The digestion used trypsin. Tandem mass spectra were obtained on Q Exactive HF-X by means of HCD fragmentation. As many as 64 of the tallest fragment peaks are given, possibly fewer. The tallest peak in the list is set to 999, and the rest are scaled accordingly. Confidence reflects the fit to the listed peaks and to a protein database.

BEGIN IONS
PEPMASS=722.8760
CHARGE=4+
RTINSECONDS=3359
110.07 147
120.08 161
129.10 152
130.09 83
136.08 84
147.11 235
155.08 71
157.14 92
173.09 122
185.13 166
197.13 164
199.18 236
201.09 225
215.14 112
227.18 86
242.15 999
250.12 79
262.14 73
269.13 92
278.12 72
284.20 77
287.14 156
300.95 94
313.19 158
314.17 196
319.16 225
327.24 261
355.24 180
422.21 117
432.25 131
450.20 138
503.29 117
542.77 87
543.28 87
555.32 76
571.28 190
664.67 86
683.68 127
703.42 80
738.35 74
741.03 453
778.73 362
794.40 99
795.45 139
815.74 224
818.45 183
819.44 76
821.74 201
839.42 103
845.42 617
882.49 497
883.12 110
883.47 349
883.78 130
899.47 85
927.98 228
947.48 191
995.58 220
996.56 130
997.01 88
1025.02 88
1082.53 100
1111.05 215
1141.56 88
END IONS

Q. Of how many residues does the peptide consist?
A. Residues: 29.

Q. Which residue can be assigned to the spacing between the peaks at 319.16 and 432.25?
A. Difference 113.09, in line with leucine or isoleucine (L/I) (residue mass 113.08).

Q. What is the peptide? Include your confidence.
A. AGLIAEIGN[Deamidated]GHGPILAFDGHEDTVALGDK
Certainty: secure

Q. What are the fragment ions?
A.
- imm(H), 110.07
- imm(F), 120.08
- y1-H2O, 129.10
- y1-NH3, 130.09
- y1, 147.11
- int(GP), 155.08
- int(IA-CO), 157.14
- int(AE-CO), 173.09
- int(IA), 185.13
- int(LI-CO), 199.18
- int(AE), 201.09
- int(LI), 227.18
- b3, 242.15
- y2, 262.14
- int(GLI), 284.20
- int(IAE), 314.17
- y3, 319.16
- a4, 327.24
- b4, 355.24
- y4, 432.25
- y5, 503.29
- y10 2+, 542.77
- y10 2+ M+1, 543.28
- b6, 555.32
- y11 2+, 571.28
- y19 3+, 664.67
- y20 3+, 683.68
- y22 3+, 741.03
- y23 3+, 778.73
- y15 2+, 794.40
- y24 3+, 821.74
- y25 3+, 845.42
- y26 3+, 883.12
- y17 2+, 899.47
- y18 2+, 927.98
- y9, 947.48
- y20 2+, 1025.02
- y21 2+, 1082.53
- y22 2+, 1111.05
- y11, 1141.56